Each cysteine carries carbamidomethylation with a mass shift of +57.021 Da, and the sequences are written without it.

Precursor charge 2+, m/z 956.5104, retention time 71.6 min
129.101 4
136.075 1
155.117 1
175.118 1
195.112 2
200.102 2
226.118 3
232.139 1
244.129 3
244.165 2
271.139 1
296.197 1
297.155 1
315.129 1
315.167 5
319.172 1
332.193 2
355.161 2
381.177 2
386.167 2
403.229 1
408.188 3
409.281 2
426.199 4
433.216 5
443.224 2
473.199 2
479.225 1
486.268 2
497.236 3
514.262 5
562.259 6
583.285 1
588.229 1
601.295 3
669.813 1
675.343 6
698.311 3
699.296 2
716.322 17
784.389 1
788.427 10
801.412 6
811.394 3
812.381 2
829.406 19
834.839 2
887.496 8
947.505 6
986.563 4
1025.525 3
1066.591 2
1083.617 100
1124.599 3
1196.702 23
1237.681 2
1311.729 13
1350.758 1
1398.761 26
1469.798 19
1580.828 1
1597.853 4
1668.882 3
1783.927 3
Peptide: KDAQASDIPVVLIENSGR 0.99
Modified residues: none
Source protein: Translocase of chloroplast 34 (TOC34, Q41009)
Location: 197-214
Order not fixed by the main ion series: none
Explained peaks: [(175.118, "y1"), (232.139, "y2"), (319.172, "y3"), (433.216, "y4"), (562.259, "y5"), (675.343, "y6"), (788.427, "y7"), (887.496, "y8"), (986.563, "y9"), (1083.617, "y10"), (1196.702, "y11"), (1311.729, "y12"), (1398.761, "y13"), (1469.798, "y14"), (1597.853, "y15"), (1668.882, "y16"), (1783.927, "y17"), (244.129, "b2"), (315.167, "b3"), (443.224, "b4"), (514.262, "b5"), (601.295, "b6"), (716.322, "b7"), (829.406, "b8"), (1025.525, "b10"), (1124.599, "b11"), (1237.681, "b12"), (1350.758, "b13"), (1066.591, "y10-NH3"), (1580.828, "y15-NH3"), (226.118, "b2-H2O"), (297.155, "b3-H2O"), (426.199, "b4-NH3"), (497.236, "b5-NH3"), (583.285, "b6-H2O"), (698.311, "b7-H2O"), (699.296, "b7-NH3"), (811.394, "b8-H2O"), (812.381, "b8-NH3"), (486.268, "a5"), (801.412, "a8"), (947.505, "precursor-H2O(2+)"), (200.102, "int AQ"), (271.139, "int AQA"), (296.197, "int PVV"), (315.129, "int DAQ"), (386.167, "int DAQA"), (409.281, "int IPVV")]

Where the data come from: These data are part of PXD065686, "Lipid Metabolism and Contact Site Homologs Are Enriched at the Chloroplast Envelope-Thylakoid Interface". In terms of species, the sample is from Lathyrus oleraceus. The sample: material: chloroplast membrane fraction; extract: sucrose gradient membrane fraction, in-gel tryptic digest. The protein sample was treated with trypsin for digestion. Run on Orbitrap Eclipse.